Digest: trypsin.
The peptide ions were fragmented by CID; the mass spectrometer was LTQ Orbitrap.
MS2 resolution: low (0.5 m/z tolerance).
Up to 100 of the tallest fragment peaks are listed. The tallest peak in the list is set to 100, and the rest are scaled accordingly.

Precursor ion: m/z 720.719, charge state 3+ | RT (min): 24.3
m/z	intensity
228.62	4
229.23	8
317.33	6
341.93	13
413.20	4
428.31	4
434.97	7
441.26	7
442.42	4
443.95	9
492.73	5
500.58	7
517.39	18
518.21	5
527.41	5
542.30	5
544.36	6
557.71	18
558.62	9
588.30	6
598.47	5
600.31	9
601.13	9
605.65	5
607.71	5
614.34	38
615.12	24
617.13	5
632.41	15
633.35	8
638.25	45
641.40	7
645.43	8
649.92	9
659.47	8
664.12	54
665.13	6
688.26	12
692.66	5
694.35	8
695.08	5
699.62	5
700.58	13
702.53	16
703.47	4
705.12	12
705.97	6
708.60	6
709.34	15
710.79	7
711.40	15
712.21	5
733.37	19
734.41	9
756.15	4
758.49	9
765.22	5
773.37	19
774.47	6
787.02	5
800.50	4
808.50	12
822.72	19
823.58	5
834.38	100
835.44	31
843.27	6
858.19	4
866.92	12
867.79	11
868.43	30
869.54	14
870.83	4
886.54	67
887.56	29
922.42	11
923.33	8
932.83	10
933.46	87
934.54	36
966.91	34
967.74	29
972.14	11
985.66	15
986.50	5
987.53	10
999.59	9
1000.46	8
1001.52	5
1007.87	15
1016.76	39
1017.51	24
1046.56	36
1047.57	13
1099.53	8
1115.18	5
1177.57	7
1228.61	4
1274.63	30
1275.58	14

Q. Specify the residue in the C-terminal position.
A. Lysine, K.

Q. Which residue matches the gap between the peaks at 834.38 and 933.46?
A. The spacing of 99.08 matches valine (V), whose residue mass is 99.07.

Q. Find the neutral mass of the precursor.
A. 2159.135 Da = 3 × (m/z − 1.00728).

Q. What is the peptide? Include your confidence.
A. KVAEC[Carbamidomethyl]GKIPMIVTTDAEVAK (firm, 99%)

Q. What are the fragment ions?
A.
317.33: y3
517.39: y5
632.41: y6
733.37: y7
834.38: y8
933.46: y9
1046.56: y10
1177.57: y11
1274.63: y12
638.25: y12 2+
694.35: y13 2+
758.49: y14 2+
787.02: y15 2+
866.92: y16 2+
966.91: y18 2+
1016.76: y19 2+
588.30: b5
645.43: b6
773.37: b7
886.54: b8
443.95: b8 2+
557.71: b10 2+
614.34: b11 2+
664.12: b12 2+
822.72: b15 2+
972.14: b18 2+
868.43: b8-H2O
922.42: b17 2+ or y17-H2O 2+
518.21: y5 iso1
734.41: y7 iso1
774.47: b7 iso1
835.44: y8 iso1
869.54: b8-H2O iso1
887.56: b8 iso1
934.54: y9 iso1
1047.57: y10 iso1
1275.58: y12 iso1

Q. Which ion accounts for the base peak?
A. The ion at m/z 834.38 is y8, corresponding to the last 8 residues (TTDAEVAK), charge 1+.